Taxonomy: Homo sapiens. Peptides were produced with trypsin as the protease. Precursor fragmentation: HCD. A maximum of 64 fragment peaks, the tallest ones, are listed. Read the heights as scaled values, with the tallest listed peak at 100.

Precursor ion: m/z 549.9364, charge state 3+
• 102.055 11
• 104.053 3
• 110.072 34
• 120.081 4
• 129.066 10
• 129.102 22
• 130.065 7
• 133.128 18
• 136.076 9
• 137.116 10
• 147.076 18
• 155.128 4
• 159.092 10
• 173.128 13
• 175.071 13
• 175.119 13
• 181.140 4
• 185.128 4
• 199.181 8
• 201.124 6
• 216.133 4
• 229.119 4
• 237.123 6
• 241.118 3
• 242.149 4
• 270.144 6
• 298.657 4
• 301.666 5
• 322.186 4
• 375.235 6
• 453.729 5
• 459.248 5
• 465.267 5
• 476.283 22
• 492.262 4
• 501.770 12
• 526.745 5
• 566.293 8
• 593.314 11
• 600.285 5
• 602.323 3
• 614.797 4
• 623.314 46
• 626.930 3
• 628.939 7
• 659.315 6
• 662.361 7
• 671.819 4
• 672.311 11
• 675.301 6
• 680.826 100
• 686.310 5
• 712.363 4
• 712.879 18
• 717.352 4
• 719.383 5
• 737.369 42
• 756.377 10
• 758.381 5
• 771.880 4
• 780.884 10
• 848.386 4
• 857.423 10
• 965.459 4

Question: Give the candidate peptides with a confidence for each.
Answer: {"SSIDNENLVSERER": "99%"}

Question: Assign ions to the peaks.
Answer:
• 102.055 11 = immonium E
• 104.053 3 = ?
• 110.072 34 = ?
• 120.081 4 = ?
• 129.066 10 = ?
• 129.102 22 = ?
• 130.065 7 = ?
• 133.128 18 = ?
• 136.076 9 = ?
• 137.116 10 = ?
• 147.076 18 = a2
• 155.128 4 = ?
• 159.092 10 = ?
• 173.128 13 = internal SI-CO
• 175.071 13 = b2
• 175.119 13 = y1
• 181.140 4 = ?
• 185.128 4 = ?
• 199.181 8 = ?
• 201.124 6 = internal SI
• 216.133 4 = ?
• 229.119 4 = internal ID
• 237.123 6 = ?
• 241.118 3 = ?
• 242.149 4 = ?
• 270.144 6 = b3-H2O
• 298.657 4 = ?
• 301.666 5 = ?
• 322.186 4 = ?
• 375.235 6 = ?
• 453.729 5 = ?
• 459.248 5 = ?
• 465.267 5 = ?
• 476.283 22 = ?
• 492.262 4 = ?
• 501.770 12 = y8²⁺
• 526.745 5 = ?
• 566.293 8 = y9²⁺
• 593.314 11 = ?
• 600.285 5 = ?
• 602.323 3 = ?
• 614.797 4 = y10-NH3²⁺
• 623.314 46 = y10²⁺
• 626.930 3 = ?
• 628.939 7 = ?
• 659.315 6 = y5-NH3
• 662.361 7 = ?
• 671.819 4 = y11-H2O²⁺
• 672.311 11 = y11-NH3²⁺
• 675.301 6 = ?
• 680.826 100 = y11²⁺
• 686.310 5 = ?
• 712.363 4 = ?
• 712.879 18 = ?
• 717.352 4 = ?
• 719.383 5 = ?
• 737.369 42 = y12²⁺
• 756.377 10 = ?
• 758.381 5 = y6-NH3
• 771.880 4 = y13-H2O²⁺
• 780.884 10 = y13²⁺
• 848.386 4 = ?
• 857.423 10 = ?
• 965.459 4 = ?